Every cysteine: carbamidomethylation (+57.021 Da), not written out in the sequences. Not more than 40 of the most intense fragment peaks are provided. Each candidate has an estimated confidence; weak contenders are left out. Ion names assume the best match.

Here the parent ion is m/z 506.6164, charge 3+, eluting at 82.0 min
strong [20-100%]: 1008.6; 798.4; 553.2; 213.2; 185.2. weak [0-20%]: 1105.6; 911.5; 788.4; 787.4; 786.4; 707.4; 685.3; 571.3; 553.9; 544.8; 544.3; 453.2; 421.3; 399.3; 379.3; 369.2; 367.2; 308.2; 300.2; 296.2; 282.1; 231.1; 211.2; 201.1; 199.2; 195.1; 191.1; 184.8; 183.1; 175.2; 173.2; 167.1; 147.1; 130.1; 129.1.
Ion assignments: 175.2 -> y1, 399.3 -> y3, 571.3 -> y5, 685.3 -> y6, 798.4 -> y7, 911.5 -> y8, 1008.6 -> y9, 1105.6 -> y10, 553.2 -> y10^2, 369.2 -> y10^3, 213.2 -> b2, 300.2 -> b3, 544.3 -> y10-18^2, 282.1 -> b3-18, 185.2 -> a2
Putative peptide: VLSLPPIINGDHSR, very strong
Molecular formula: C67H112N20O20
Monoisotopic mass: 1516.8362 Da
Precursor mass error: -5.8 ppm
Explained intensity: 67%
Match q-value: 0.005
Measured neutral mass: 1516.827 Da
Order not fixed by the main ion series: V1-L2, G10-D11, H12-S13

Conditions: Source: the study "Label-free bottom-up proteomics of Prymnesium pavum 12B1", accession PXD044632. The sample was taken from Prymnesium parvum. The digest was prepared with trypsin. The instrument was Orbitrap Fusion, and the fragmentation method was HCD. Fragment m/z values are accurate only to about 0.5.